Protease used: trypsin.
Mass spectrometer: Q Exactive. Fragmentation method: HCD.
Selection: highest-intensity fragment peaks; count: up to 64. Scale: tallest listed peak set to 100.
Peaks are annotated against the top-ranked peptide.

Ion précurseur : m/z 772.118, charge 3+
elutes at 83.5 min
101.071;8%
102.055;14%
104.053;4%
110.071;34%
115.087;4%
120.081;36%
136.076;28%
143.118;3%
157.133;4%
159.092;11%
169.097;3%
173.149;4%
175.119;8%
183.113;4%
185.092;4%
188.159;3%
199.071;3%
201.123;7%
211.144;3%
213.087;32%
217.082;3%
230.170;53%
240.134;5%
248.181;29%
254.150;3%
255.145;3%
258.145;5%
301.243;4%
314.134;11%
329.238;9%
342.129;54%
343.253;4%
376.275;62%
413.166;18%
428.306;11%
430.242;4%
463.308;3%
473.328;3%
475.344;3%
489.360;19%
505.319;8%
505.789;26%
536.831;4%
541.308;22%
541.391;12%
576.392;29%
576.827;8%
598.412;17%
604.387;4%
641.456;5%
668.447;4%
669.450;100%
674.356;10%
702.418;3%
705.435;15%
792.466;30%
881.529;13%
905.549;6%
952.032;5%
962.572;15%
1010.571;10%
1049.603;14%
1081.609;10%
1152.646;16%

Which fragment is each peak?
376.275 -> y1; 489.360 -> y2; 576.392 -> y3; 705.435 -> y4; 792.466 -> y5; 905.549 -> y6; 962.572 -> y7; 1049.603 -> y8; 329.238 -> b1; 428.306 -> b2; 541.391 -> b3; 598.412 -> b4; 669.450 -> b5; 881.529 -> b7; 1010.571 -> b8; 1081.609 -> b9; 1152.646 -> b10; 301.243 -> a1; 641.456 -> a5; 169.097 -> int AP; 183.113 -> int LS-H2O; 185.092 -> int PD-CO; 199.071 -> int SE-H2O; 201.123 -> int LS; 213.087 -> int PD; 217.082 -> int SE; 240.134 -> int LSG-H2O; 258.145 -> int LSG; 342.129 -> int PDE; 413.166 -> int APDE; 102.055 -> immonium E; 230.170 -> whole tag

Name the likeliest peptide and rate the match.
(tmt)-VVLGAPDEAALSGLSESLK(tmt)
Posterior probability: 90%

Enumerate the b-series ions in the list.
b1, b2, b3, b4, b5, b7, b8, b9 and b10.

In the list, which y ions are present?
y1, y2, y3, y4, y5, y6, y7 and y8.

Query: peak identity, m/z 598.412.
mz=598.412; ion=b4; description=the first 4 residues (VVLG), charge 1+